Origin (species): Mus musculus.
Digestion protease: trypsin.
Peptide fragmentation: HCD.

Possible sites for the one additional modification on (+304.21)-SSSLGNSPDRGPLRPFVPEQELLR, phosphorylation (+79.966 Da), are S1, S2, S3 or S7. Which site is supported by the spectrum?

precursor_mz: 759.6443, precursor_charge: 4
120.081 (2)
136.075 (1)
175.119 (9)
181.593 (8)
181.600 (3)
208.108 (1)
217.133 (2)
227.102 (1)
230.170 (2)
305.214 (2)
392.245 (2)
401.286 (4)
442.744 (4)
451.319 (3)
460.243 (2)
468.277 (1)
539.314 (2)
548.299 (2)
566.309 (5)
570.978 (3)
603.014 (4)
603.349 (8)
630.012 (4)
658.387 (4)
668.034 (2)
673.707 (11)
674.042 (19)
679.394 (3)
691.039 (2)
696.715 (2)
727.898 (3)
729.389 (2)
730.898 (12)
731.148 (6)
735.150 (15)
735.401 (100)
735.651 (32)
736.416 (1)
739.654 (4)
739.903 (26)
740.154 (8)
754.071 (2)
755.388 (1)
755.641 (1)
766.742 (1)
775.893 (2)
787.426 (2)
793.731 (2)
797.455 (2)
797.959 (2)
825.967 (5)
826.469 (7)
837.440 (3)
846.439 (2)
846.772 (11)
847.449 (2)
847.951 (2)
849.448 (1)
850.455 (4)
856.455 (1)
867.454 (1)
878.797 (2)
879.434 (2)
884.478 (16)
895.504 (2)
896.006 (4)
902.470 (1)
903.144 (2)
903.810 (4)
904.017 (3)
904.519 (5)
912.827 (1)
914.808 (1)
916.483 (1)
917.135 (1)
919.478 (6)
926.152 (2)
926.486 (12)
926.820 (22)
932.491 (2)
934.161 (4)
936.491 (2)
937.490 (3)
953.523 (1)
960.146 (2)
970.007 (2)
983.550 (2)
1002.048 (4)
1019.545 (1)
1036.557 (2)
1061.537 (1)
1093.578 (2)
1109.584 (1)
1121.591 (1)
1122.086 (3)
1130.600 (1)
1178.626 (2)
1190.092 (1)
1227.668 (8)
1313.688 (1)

Site = S7; peptide = (+304.21)-SSSLGNS(+79.97)PDRGPLRPFVPEQELLR. b(3) at 566.309, b(4) at 679.394 and b(6) at 850.455 can be matched with the modification on S7, but not with it on S3. Ion evidence (b(3) at 566.309, b(4) at 679.394 and b(6) at 850.455) fits S7, not S2. b(3) at 566.309, b(4) at 679.394 and b(6) at 850.455 can be explained by S7 but not by S1.

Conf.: very high, 99%
Fragment assignments:
674.042  y(17)(3+) isotope
884.478  y(7)
735.150  precursor-H3PO4(4+)
673.707  y(17)(3+)
175.119  y(1)
603.349  y(15)(3+) isotope
1227.668  y(10)
826.469  y(14)(2+) isotope
919.478  b(7)-H3PO4
904.519  y(15)(2+) isotope
825.967  y(14)(2+)
566.309  b(3)
603.014  y(15)(3+)
442.744  y(7)(2+)
401.286  y(3)
896.006  y(15)-NH3(2+) isotope
658.387  y(5)
850.455  b(6)
904.017  y(15)(2+)
679.394  b(4)
120.081  Imm-F
895.504  y(15)-NH3(2+)
392.245  b(1)
305.214  tag ion
548.299  b(3)-H2O
797.959  y(13)(2+) isotope
787.426  y(6)
983.550  y(8)
797.455  y(13)(2+)
755.641  precursor-NH3(4+) isotope
736.416  b(5)
755.388  precursor-NH3(4+)
867.454  y(7)-NH3